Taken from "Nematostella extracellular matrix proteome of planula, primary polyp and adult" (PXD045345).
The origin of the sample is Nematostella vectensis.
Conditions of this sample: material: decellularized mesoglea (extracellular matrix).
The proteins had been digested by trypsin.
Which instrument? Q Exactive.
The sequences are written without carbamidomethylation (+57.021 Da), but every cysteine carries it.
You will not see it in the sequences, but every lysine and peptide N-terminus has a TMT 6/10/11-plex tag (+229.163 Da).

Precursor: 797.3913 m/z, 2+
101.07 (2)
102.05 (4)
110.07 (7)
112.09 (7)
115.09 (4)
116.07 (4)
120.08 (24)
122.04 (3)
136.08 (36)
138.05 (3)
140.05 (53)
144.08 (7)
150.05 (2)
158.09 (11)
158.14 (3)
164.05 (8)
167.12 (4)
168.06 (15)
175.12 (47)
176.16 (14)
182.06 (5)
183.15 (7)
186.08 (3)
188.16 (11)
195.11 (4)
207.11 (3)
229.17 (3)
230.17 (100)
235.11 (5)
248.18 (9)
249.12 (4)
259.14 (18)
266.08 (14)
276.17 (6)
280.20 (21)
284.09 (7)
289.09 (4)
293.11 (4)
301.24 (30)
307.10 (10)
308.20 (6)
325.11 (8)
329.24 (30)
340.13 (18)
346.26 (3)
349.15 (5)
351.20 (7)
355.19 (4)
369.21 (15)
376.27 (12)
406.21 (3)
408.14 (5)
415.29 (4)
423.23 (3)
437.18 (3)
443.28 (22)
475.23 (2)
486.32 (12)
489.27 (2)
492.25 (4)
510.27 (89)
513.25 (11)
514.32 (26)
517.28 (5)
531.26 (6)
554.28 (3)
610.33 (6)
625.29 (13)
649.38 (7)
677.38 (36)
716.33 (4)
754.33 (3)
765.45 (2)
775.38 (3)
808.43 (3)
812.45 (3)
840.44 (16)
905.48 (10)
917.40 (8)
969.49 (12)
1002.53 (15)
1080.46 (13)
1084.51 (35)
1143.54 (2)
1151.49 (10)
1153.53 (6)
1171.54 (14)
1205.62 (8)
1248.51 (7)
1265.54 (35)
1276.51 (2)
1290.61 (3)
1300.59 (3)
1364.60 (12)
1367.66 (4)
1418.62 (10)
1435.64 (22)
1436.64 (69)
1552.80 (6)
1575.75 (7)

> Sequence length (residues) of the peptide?
A total of 11 residues.

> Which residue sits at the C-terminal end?
Arginine, i.e. R.

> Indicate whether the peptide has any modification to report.
None to report.

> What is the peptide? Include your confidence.
VNAYYEDSFTR, probability 99%

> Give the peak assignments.
immonium E (102.05), immonium R-NH3 (112.09), immonium F (120.08), immonium Y (136.08), y1-NH3 (158.09), y1 (175.12), internal-AY-CO (207.11), whole tag (230.17), internal-AY (235.11), internal-FT (249.12), y2-NH3 (259.14), y2 (276.17), internal-YE (293.11), a1 (301.24), b1 (329.24), internal-NAY (349.15), y3-NH3 (406.21), internal-YED (408.14), a2 (415.29), y3 (423.23), b2 (443.28), a3 (486.32), y4-H2O (492.25), y4 (510.27), b3 (514.32), y5 (625.29), a4 (649.38), b4 (677.38), y6 (754.33), a5 (812.45), b5 (840.44), y7 (917.40), b6 (969.49), y8 (1080.46), b7 (1084.51), a8 (1143.54), y9 (1151.49), b8-H2O (1153.53), b8 (1171.54), y10-NH3 (1248.51), y10 (1265.54), b9-H2O (1300.59)

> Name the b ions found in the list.
b1, b2, b3, b4, b5, b6, b7 and b8.

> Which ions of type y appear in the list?
y1, y2, y3, y4, y5, y6, y7, y8, y9 and y10.